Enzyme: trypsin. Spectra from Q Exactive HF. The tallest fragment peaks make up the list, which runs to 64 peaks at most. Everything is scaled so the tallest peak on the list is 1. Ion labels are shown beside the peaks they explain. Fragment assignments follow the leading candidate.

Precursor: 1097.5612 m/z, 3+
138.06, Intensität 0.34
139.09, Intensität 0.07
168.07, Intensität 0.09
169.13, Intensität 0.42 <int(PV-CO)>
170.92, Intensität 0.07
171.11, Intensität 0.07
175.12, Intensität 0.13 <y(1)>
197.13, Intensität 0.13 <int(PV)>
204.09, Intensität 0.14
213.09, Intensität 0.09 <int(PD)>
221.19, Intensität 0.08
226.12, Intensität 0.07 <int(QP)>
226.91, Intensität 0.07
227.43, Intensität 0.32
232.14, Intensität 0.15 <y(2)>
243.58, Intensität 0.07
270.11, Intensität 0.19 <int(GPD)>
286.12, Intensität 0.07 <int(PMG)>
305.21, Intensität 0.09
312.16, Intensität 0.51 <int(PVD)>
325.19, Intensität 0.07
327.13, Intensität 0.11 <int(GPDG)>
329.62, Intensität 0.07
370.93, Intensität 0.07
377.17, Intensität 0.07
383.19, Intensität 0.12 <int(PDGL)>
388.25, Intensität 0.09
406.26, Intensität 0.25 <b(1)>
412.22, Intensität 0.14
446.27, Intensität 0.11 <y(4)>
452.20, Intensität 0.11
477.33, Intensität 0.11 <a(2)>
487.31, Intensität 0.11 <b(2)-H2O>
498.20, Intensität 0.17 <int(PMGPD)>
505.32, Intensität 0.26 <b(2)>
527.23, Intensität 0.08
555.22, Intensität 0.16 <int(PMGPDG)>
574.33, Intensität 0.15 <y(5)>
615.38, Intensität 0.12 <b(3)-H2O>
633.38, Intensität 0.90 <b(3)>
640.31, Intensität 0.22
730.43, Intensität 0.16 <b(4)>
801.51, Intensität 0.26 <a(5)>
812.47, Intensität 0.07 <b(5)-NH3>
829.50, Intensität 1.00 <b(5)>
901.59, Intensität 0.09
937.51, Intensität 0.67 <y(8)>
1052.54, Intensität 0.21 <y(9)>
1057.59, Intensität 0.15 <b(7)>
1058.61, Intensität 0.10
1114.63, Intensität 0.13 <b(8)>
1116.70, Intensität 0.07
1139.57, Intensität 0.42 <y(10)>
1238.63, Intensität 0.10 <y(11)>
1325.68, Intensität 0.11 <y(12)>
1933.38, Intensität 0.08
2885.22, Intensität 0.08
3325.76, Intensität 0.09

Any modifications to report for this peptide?
Yes, as follows: an iTRAQ 8-plex tag on the N-terminus and deamidation on N21.

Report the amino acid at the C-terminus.
Arginine [R].

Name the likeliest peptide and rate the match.
[iTRAQ8plex]-TVQPVPMGPDGLPVDASSVSN[Deamidated]SYIQTLGR (0.99)

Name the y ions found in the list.
y1, y2, y4, y5, y8, y9, y10, y11 and y12.

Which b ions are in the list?
b1, b2, b3, b4, b5, b7 and b8.

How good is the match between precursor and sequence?
Theory gives m/z 1097.5675; the error is then -5.8 ppm.